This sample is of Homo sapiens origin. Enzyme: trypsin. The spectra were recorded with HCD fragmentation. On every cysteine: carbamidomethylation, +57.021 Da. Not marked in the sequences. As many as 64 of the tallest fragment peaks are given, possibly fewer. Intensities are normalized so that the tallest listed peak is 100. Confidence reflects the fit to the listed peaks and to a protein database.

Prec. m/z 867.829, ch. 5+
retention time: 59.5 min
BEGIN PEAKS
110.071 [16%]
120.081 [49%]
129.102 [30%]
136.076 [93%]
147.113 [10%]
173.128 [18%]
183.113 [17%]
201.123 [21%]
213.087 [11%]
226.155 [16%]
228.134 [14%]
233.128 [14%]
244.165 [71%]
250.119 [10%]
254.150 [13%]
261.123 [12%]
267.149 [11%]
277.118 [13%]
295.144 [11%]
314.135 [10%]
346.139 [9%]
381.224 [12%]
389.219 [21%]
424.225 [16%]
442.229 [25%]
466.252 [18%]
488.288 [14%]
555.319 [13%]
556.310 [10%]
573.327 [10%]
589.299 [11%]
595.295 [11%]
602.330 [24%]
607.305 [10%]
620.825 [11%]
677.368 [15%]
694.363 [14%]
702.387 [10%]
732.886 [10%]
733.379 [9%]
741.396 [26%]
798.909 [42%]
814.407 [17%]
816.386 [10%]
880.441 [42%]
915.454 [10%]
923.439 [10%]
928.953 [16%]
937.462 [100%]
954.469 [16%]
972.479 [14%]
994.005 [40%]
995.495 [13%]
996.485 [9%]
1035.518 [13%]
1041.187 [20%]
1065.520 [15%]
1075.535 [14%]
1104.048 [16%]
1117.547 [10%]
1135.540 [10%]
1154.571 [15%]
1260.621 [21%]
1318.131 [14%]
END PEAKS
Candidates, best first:
* ISATSIFFESMPYKVNPDTGYINYDQLEENARLFHPK (prob. 99%)
Chemical formula: C198H292N48O60S
Monoisotopic mass: 4334.0994 Da
Intensity explained: 80%
Cleavages seen: 18 of 36
Protein match: Serine hydroxymethyltransferase, cytosolic (SHMT1, P34896)
Protein's organism: Homo sapiens
Measured neutral mass: 4334.109 Da
Stretches of unproven order: I1-S2, A3-I6, F7-M11, P12-Y13, K14-N16, P17-D18, E28-F34
Annotated peaks:
Imm-H 110.071
Imm-F 120.081
y1-18 129.102
Imm-Y 136.076
y1 147.113
a2 173.128
b2-18 183.113
b2 201.123
PD internal 213.087
y2-18 226.155
IN internal 228.134
PY-28 internal 233.128
y2 244.165
b3-18 254.150
PY internal 261.123
FF-28 internal 267.149
FE internal 277.118
FF internal 295.144
PDT internal 314.135
y3 381.224
PYK internal 389.219
b5-18 442.229
PYKV internal 488.288
b6-18 555.319
b6 573.327
PYKVN internal 602.330
y10^2+ 620.825
y11^2+ 677.368
b7-18 702.387
y12-17^2+ 732.886
y12^2+ 741.396
y13^2+ 798.909
y14^2+ 880.441
y15-17^2+ 928.953
y15^2+ 937.462
y24^3+ 954.469
y16^2+ 994.005
y26^3+ 1041.187
b10-18 1065.520
y17^2+ 1075.535
y18^2+ 1104.048
y19^2+ 1154.571
y21^2+ 1260.621